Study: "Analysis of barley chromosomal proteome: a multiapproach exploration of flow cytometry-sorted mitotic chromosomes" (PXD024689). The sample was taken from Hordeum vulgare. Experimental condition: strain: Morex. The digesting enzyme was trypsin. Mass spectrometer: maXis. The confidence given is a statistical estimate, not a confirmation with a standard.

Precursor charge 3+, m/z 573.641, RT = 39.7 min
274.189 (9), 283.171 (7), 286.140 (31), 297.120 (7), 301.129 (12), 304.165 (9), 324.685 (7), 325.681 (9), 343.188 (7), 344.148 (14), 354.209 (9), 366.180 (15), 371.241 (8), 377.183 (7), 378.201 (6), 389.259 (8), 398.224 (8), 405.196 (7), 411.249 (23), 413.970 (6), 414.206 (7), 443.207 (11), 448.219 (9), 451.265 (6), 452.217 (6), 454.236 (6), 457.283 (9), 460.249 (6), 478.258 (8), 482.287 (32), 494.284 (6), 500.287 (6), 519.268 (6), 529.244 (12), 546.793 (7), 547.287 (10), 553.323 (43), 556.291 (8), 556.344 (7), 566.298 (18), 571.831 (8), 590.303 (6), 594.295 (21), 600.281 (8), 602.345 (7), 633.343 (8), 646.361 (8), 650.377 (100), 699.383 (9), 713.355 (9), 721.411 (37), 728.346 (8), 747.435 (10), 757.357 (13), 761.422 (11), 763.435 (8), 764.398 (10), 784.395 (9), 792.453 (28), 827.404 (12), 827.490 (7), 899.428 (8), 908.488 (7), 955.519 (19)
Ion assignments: 274.189 (y2); 411.249 (y3); 482.287 (y4); 553.323 (y5); 650.377 (y6); 721.411 (y7); 792.453 (y8); 955.519 (y9); 478.258 (y9^2); 546.793 (y10^2); 286.140 (b3); 764.398 (b7); 633.343 (y6-NH3); 301.129 (int(HY)); 344.148 (int(DLD)); 366.180 (int(DLH)); 443.207 (int(HYAA)); 529.244 (int(DLHY))
Best hit: GLDLDLHYAAPAAHVR, probability 0.99
Molecular formula: C77H119N23O22; Intensity explained: 52%; Backbone bonds with an ion: 10 of 15; Protein: Glycosyltransferase (LOC123410017, A0A8I6YTN0); Location: 34-49; Observed mass: 1717.901 Da